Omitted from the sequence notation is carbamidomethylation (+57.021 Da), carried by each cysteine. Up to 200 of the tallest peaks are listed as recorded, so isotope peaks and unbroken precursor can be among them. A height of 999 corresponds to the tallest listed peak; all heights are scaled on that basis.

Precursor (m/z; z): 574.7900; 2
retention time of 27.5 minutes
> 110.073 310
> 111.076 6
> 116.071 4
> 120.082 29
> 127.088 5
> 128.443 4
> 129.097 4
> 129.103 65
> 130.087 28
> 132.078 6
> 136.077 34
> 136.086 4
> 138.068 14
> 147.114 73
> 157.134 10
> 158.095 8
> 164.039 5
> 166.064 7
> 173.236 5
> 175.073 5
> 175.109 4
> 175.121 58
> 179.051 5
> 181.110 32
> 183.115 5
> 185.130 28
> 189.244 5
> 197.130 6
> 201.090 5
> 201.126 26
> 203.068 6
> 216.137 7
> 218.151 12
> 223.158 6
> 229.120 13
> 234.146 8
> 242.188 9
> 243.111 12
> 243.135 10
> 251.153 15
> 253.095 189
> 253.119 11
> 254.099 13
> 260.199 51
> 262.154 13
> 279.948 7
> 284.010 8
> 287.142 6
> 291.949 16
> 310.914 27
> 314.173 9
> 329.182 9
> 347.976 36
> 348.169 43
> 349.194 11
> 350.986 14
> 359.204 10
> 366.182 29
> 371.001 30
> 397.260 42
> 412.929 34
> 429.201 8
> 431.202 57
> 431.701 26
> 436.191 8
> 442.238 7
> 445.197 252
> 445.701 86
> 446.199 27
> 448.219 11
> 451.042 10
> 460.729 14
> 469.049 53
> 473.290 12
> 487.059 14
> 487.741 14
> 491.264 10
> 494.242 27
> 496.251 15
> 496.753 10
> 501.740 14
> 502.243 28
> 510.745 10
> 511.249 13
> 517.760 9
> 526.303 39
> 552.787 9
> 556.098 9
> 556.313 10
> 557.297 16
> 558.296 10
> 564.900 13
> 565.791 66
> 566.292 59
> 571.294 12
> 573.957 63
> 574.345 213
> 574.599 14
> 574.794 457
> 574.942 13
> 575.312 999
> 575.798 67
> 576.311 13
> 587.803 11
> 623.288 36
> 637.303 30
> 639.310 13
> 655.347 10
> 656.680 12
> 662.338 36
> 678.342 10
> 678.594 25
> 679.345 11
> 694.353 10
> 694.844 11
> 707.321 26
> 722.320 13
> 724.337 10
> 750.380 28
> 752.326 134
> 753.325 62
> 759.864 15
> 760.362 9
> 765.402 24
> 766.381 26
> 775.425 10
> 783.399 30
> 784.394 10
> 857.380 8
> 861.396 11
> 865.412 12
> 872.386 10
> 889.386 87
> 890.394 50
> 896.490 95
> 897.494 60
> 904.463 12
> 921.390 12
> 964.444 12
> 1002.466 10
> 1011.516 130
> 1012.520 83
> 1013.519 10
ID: HDLQEEHIK [fairly confident]
Elemental formula: C49H77N15O17
Explained intensity: 51%
Protein match: Kinesin-like protein KIF3B (KIF3B, O15066)
Protein positions: 556-564
Species: Homo sapiens
Fragment matches: imm H (110.073) | imm H isotope (111.076) | y1-18 (129.103) | y1-17 (130.087) | y1 (147.114) | int. DL-28 (201.126) | int. HI-28 (223.158) | int. DL (229.120) | y2-18 (242.188) | int. HI (251.153) | b2 (253.095) | b2 isotope (254.099) | y2 (260.199) | b3-18 (348.169) | b3 (366.182) | y3 (397.260) | b7-18^2 (436.191) | b7^2 (445.197) | b7^2 isotope (445.701) | b7^2 2nd isotope (446.199) | b4 (494.242) | b8^2 (501.740) | y4 (526.303) | precursor-18^2 (565.791) | precursor-18^2 isotope (566.292) | precursor^2 (574.794) | b5 (623.288) | y5 (655.347) | a6 (724.337) | b6 (752.326) | b6 isotope (753.325) | y6-18 (765.402) | y6-17 (766.381) | y6 (783.399) | a7 (861.396) | b7 (889.386) | b7 isotope (890.394) | y7 (896.490) | y7 isotope (897.494) | b8 (1002.466) | y8 (1011.516) | y8 isotope (1012.520) | y8 2nd isotope (1013.519)

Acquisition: The sample originates from Homo sapiens. Precursor fragmentation: HCD.